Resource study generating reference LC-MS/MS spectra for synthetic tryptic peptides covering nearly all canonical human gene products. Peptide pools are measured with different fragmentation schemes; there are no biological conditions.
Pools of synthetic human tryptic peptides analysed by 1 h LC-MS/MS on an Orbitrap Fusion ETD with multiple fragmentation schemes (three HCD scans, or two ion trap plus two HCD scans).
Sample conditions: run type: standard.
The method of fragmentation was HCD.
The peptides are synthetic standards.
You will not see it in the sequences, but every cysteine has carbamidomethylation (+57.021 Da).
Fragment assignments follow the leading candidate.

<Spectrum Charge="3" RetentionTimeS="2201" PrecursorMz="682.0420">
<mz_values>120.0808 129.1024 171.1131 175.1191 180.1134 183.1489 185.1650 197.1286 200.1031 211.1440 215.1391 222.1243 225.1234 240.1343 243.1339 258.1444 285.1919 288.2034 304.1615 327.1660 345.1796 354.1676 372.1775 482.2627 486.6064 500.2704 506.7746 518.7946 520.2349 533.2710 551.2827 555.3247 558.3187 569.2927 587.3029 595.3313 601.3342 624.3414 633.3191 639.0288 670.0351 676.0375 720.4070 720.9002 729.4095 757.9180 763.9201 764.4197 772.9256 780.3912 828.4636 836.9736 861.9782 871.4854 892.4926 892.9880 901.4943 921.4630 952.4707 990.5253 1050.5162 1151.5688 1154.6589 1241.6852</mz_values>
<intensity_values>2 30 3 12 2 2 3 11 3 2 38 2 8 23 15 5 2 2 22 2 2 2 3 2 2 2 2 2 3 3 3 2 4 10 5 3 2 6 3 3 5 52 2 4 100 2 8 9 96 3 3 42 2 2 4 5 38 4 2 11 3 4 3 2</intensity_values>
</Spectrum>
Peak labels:
729.4095	y12++
772.9256	y13++
676.0375	prec-H2O+++
836.9736	y14++
215.1391	a2+
901.4943	y15++
240.1343	EK-H2O internal
304.1615	y2+
243.1339	b2+
175.1191	y1+
990.5253	y8+
569.2927	b5-H2O+
764.4197	y13-NH3++
225.1234	b2-H2O+
763.9201	y13-H2O++
624.3414	y10++
892.9880	y15-NH3++
587.3029	b5+
258.1444	EK internal
558.3187	y14+++
720.9002	y12-NH3++
892.4926	y15-H2O++
372.1775	b3+
780.3912	y6+
639.0288	y16+++
520.2349	y4+
633.3191	y5+
828.4636	y14-NH3++
345.1796	EKS internal
183.1489	PL-CO internal
354.1676	b3-H2O+
720.4070	y12-H2O++
211.1440	PL internal
120.0808	Imm-F
601.3342	y15+++
518.7946	b9-H2O++
327.1660	EKS-H2O internal
482.2627	b4-H2O+
861.9782	b15-H2O++
500.2704	b4+
Peptide: ELEKSPLTRPLFISEER
Match confidence: 99%
Close rivals: none found
Elemental formula: C91H150N24O29 | Calculated mass: 2043.1001 Da | Share of listed intensity explained: 85% | Cleavages seen: 12 of 16 | Order taken from the database: P6-L7, T8-R9, P10-L11, S14-E15